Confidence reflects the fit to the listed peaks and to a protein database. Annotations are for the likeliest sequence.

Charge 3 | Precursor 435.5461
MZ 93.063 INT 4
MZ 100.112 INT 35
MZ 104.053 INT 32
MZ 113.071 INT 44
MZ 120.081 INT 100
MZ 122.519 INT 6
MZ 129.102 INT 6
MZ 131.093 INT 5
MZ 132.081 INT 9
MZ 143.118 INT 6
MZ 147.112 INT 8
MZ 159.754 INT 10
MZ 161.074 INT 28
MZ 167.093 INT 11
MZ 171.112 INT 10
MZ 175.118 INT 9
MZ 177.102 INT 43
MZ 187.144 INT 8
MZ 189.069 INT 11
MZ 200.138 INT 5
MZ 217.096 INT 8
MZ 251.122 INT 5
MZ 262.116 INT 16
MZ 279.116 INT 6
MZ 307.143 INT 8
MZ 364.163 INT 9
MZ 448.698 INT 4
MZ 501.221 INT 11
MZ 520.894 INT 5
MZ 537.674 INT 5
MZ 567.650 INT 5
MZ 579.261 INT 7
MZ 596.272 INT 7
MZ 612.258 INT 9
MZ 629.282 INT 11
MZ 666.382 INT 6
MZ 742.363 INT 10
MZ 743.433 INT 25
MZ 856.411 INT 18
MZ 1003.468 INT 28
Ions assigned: y_1 = 147.112 | y_2 = 307.143 | y_3 = 501.221 | y_4 = 629.282 | y_5 = 742.363 | y_6 = 856.411 | y_7 = 1003.468 | y_9++ = 596.272 | b_2 = 171.112 | y_1-H2O = 129.102 | y_4-NH3 = 612.258 | a_2 = 143.118 | internal GM-CO = 161.074 | internal GM = 189.069 | internal MF-CO = 251.122 | internal FN = 262.116 | internal MF = 279.116 | M immonium = 104.053 | F immonium = 120.081
Assignment: LGMFNIQH[Carbamidomethyl]C[Carbamidomethyl]K
Confidence: high
Alternatives: none
Formula: C56H89N17O15S2
Calculated mass: 1303.6165 Da
Intensity explained: 56%
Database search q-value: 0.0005
Protein: Alpha-1-antitrypsin (SERPINA1, P01009)
Protein positions: 248-257
Species: Homo sapiens
Precursor neutral mass: 1303.616 Da

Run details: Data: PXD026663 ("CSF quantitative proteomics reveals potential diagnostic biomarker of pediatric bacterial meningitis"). The sample is from Homo sapiens. The sample: material: cerebrospinal fluid. The sample was digested using trypsin. Which instrument? Q Exactive. Fragment m/z values are singly charged equivalents where a charge could be assigned, and as recorded otherwise.